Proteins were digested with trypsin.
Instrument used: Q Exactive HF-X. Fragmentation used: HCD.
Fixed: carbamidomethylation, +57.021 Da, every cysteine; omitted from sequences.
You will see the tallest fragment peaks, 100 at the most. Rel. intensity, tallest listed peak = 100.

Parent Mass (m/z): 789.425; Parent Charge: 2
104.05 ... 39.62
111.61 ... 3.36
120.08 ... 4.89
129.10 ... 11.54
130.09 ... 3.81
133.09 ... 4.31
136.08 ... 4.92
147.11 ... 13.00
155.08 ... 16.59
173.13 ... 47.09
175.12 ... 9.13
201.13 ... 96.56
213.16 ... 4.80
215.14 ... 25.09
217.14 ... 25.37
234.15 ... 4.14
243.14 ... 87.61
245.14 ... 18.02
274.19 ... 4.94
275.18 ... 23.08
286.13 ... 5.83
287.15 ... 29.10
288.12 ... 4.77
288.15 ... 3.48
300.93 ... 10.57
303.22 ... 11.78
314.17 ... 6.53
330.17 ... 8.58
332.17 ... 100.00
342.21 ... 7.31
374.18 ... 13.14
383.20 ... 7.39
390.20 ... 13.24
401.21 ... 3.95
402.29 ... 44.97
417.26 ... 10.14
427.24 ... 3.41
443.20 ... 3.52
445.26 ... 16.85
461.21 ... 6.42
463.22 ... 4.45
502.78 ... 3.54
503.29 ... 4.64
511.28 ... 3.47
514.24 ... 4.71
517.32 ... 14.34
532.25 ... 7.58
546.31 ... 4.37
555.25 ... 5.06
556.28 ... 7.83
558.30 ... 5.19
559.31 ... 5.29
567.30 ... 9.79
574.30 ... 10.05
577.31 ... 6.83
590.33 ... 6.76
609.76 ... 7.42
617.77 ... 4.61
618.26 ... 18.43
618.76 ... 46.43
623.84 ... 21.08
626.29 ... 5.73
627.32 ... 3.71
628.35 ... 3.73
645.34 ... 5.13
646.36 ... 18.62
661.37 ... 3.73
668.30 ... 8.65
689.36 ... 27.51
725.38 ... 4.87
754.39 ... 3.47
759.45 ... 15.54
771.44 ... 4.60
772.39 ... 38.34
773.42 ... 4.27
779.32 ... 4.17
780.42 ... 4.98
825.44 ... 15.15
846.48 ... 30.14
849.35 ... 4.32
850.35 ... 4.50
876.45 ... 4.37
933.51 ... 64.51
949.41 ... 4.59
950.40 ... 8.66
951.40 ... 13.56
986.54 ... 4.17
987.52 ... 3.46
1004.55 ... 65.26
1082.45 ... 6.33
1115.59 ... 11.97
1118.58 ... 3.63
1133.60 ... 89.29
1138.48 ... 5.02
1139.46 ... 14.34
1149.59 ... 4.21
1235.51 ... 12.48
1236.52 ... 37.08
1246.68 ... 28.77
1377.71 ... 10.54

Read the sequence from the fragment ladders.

Neutral precursor mass: 1576.835 Da, from m/z 789.425 at charge 2+.

y ladder, read from the C-terminal end, beginning with water plus a proton (19.018):
y1 147.11: +128.09 = K
y2 303.22: +156.11 = R
y3 402.29: +99.07 = V
y4 517.32: +115.03 = D
y5 646.36: +129.04 = E
y6 759.45: +113.09 = L/I
y7 846.48: +87.03 = S
y8 933.51: +87.03 = S
y9 1004.55: +71.04 = A
y10 1133.60: +129.05 = E
y11 1246.68: +113.08 = L/I
y12 1377.71: +131.03 = M
MH+ - last y ion: 200.13 = a mass that would fit L/I + S, or T + V

b ions in order from the N-terminus, measured from a proton (1.007):
b2 201.13: +200.12 = a mass that would fit L/I + S, or T + V
b3 332.17: +131.04 = M
b5 574.30: +242.13 = a mass that would fit E + L/I, or K + N
b6 645.34: +71.04 = A

Result: <200.12>MLEASSLEDVRK, incomplete where a mass is shown. Mass does not tell L from I, so L stands for either.

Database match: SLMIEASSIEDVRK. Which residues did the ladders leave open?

The gap of 200.12 is SL, calculated 200.116.
Peptide mass: 1576.813 Da (calculated).

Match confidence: 99%
Peak identities:
m/z 332.17: b3
m/z 201.13: b2
m/z 1133.60: y10
m/z 243.14: int(IE)
m/z 1004.55: y9
m/z 933.51: y8
m/z 173.13: a2
m/z 402.29: y3
m/z 104.05: immonium M
m/z 846.48: y7
m/z 1246.68: y11
m/z 689.36: y12^2
m/z 217.14: int(LM-CO)
m/z 215.14: int(IE-CO)
m/z 623.84: y11^2
m/z 646.36: y5
m/z 245.14: int(LM)
m/z 759.45: y6
m/z 517.32: y4
m/z 374.18: int(MIE)
m/z 147.11: y1
m/z 1115.59: y10-H2O
m/z 303.22: y2
m/z 129.10: y1-H2O
m/z 1377.71: y12
m/z 574.30: b5
m/z 567.30: y10^2
m/z 330.17: int(SIE)
m/z 556.28: b5-H2O
m/z 314.17: int(IEA)
m/z 558.30: y10-H2O^2
m/z 645.34: b6
m/z 780.42: precursor-H2O^2
m/z 288.12: int(EAS)
m/z 546.31: a5
m/z 986.54: y9-H2O
m/z 401.21: int(IEAS)
m/z 130.09: y1-NH3
m/z 628.35: y5-H2O
m/z 627.32: b6-H2O
m/z 502.78: y9^2
m/z 987.52: y9-NH3
m/z 427.24: b4-H2O